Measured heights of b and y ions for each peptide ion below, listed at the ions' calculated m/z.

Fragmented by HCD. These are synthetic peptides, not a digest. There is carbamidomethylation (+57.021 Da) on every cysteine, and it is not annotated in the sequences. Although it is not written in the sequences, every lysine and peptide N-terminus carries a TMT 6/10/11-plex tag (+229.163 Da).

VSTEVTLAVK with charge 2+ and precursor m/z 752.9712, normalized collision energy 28
329.239;869 [b_1]
376.276;999 [y_1]
416.271;230 [b_2]
475.344;480 [y_2]
517.318;150 [b_3]
546.381;509 [y_3]
646.361;509 [b_4]
659.465;220 [y_4]
745.429;500 [b_5]
760.513;490 [y_5]
846.477;230 [b_6]
859.581;270 [y_6]
959.561;180 [b_7]
988.624;100 [y_7]
1030.598;270 [b_8]
1089.672;100 [y_8]
1129.667;220 [b_9]
1176.704;330 [y_9]

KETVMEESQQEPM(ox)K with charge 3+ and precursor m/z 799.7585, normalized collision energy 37
294.218;38 [b_1(2+)]
310.686;434 [y_3(2+)]
358.739;170 [b_2(2+)]
376.276;584 [y_1]
409.263;358 [b_3(2+)]
458.797;490 [b_4(2+)]
523.311;132 [y_2]
524.317;565 [b_5(2+)]
587.428;132 [b_1]
588.839;886 [b_6(2+)]
620.364;923 [y_3]
653.360;999 [b_7(2+)]
696.876;641 [b_8(2+)]
716.471;113 [b_2]
749.406;170 [y_4]
760.905;565 [b_9(2+)]
790.879;19 [y_11(2+)]
817.518;132 [b_3]
824.934;377 [b_10(2+)]
877.465;94 [y_5]
889.456;226 [b_11(2+)]
916.587;245 [b_4]
1005.524;19 [y_6]
1047.627;189 [b_5]
1092.556;38 [y_7]
1176.670;207 [b_6]
1305.712;207 [b_7]
1392.745;113 [b_8]
1520.803;75 [b_9]
1648.862;38 [b_10]
1777.904;38 [b_11]

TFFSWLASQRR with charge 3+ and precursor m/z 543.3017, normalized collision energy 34
175.119;880 [y_1]
230.143;66 [y_3(2+)]
273.659;92 [y_4(2+)]
309.178;197 [y_5(2+)]
331.220;210 [y_2]
365.720;210 [y_6(2+)]
458.759;145 [y_7(2+)]
478.286;263 [b_2]
502.275;66 [y_8(2+)]
546.311;263 [y_4]
575.809;118 [y_9(2+)]
617.348;434 [y_5]
625.355;408 [b_3]
649.343;237 [y_10(2+)]
712.387;999 [b_4]
727.393;579 [b_10(2+)]
730.432;131 [y_6]
898.466;552 [b_5]
1011.550;79 [b_6]

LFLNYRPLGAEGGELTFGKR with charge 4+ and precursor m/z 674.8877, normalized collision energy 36
175.119;180 [y_1]
295.203;20 [y_3(2+)]
343.254;200 [b_1]
368.737;80 [y_4(2+)]
419.261;30 [y_5(2+)]
475.803;529 [y_6(2+)]
490.323;180 [b_2]
518.811;490 [b_6(2+)]
554.312;90 [y_14(3+)]
567.337;10 [b_7(2+)]
568.835;30 [y_8(2+)]
589.398;20 [y_3]
597.346;270 [y_9(2+)]
603.407;190 [b_3]
606.346;30 [y_15(3+)]
623.879;30 [b_8(2+)]
652.390;50 [b_9(2+)]
661.867;130 [y_10(2+)]
687.908;80 [b_10(2+)]
697.385;90 [y_11(2+)]
698.715;50 [y_17(3+)]
717.450;330 [b_4]
725.896;430 [y_12(2+)]
736.409;90 [y_18(3+)]
752.430;160 [b_11(2+)]
780.940;40 [b_12(2+)]
782.438;160 [y_13(2+)]
785.432;330 [y_19(3+)]
809.451;200 [b_13(2+)]
830.965;999 [y_14(2+)]
837.514;60 [y_5]
841.477;330 [b_19(3+)]
873.972;639 [b_14(2+)]
880.513;110 [b_5]
930.514;140 [b_15(2+)]
950.598;30 [y_6]
981.038;70 [b_16(2+)]
1177.645;40 [y_19(2+)]

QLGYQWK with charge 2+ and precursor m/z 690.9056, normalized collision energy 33
358.229;90 [b_1]
376.276;60 [y_1]
471.313;30 [b_2]
528.334;30 [b_3]
562.355;40 [y_2]
690.414;120 [y_3]
691.398;999 [b_4]
819.456;40 [b_5]
910.498;50 [y_5]
1005.536;10 [b_6]
1023.582;50 [y_6]

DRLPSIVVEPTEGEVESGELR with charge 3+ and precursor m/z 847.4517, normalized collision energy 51
175.119;999 [y_1]
251.153;453 [b_2(2+)]
288.203;662 [y_2]
307.695;93 [b_3(2+)]
345.197;430 [b_1]
356.221;93 [b_4(2+)]
399.737;848 [b_5(2+)]
417.246;46 [y_3]
456.279;697 [b_6(2+)]
474.267;70 [y_4]
501.298;523 [b_2]
505.813;232 [b_7(2+)]
555.348;105 [b_8(2+)]
561.299;349 [y_5]
614.382;105 [b_3]
619.869;81 [b_9(2+)]
690.342;128 [y_6]
711.435;35 [b_4]
789.410;128 [y_7]
798.467;337 [b_5]
911.551;256 [b_6]
918.453;23 [y_8]
975.474;139 [y_9]
1010.620;105 [b_7]
1104.517;46 [y_10]
1109.688;35 [b_8]
1205.564;35 [y_11]
1238.731;23 [b_9]
1302.617;35 [y_12]

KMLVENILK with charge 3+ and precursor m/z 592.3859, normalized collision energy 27
294.218;38 [b_1(2+)]
359.738;90 [b_2(2+)]
376.276;320 [y_1]
416.280;359 [b_3(2+)]
465.814;525 [b_4(2+)]
489.360;743 [y_2]
530.335;551 [b_5(2+)]
587.357;999 [b_6(2+)]
602.444;166 [y_3]
643.899;794 [b_7(2+)]
700.441;154 [b_8(2+)]
716.487;179 [y_4]
845.529;179 [y_5]
944.598;102 [y_6]

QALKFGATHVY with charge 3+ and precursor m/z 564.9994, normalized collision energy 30
182.081;40 [y_1]
281.150;90 [y_2]
358.229;20 [b_1]
418.208;30 [y_3]
429.266;10 [b_2]
450.308;80 [b_4(2+)]
523.842;50 [b_5(2+)]
552.352;70 [b_6(2+)]
587.871;270 [b_7(2+)]
638.395;999 [b_8(2+)]
706.924;250 [b_9(2+)]

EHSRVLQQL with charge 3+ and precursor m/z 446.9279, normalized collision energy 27
132.102;110 [y_1]
248.639;40 [b_2(2+)]
260.160;30 [y_2]
359.213;20 [b_1]
370.206;60 [b_4(2+)]
388.219;50 [y_3]
419.740;60 [b_5(2+)]
476.282;300 [b_6(2+)]
540.312;999 [b_7(2+)]
604.341;470 [b_8(2+)]

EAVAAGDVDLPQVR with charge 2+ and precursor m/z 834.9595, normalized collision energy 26
175.119;160 [y_1]
359.213;200 [b_1]
430.250;200 [b_2]
499.299;160 [y_4]
529.318;280 [b_3]
600.355;200 [b_4]
612.383;999 [y_5]
671.393;120 [b_5]
728.414;40 [b_6]
826.478;360 [y_7]
843.441;240 [b_7]
942.509;40 [b_8]
998.527;80 [y_9]
1057.536;480 [b_9]
1069.564;80 [y_10]
1140.601;80 [y_11]
1170.620;80 [b_10]

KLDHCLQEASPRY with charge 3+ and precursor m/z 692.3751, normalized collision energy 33
408.273;999 [b_3(2+)]
476.803;91 [b_4(2+)]
556.818;182 [b_5(2+)]
593.304;91 [y_5]
613.360;91 [b_6(2+)]
677.389;91 [b_7(2+)]
741.911;91 [b_8(2+)]
850.405;91 [y_7]
1260.579;182 [y_10]

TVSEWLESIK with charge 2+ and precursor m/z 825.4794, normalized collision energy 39
331.218;759 [b_1]
376.276;999 [y_1]
430.286;450 [b_2]
489.360;250 [y_2]
517.318;260 [b_3]
576.392;569 [y_3]
646.361;629 [b_4]
705.434;340 [y_4]
818.518;270 [y_5]
832.440;390 [b_5]
945.524;210 [b_6]
1004.598;170 [y_6]
1074.567;210 [b_7]
1133.640;70 [y_7]
1161.599;120 [b_8]
1220.672;120 [y_8]
1274.683;30 [b_9]
1319.741;60 [y_9]

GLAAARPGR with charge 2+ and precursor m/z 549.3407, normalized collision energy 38
175.119;350 [y_1]
287.192;400 [b_1]
329.193;649 [y_3]
385.248;999 [b_6(2+)]
400.276;410 [b_2]
406.248;30 [y_8(2+)]
433.774;100 [b_7(2+)]
462.285;300 [b_8(2+)]
542.350;519 [b_4]
556.331;60 [y_5]
613.387;390 [b_5]
627.369;80 [y_6]
698.406;120 [y_7]
769.488;220 [b_6]
811.490;50 [y_8]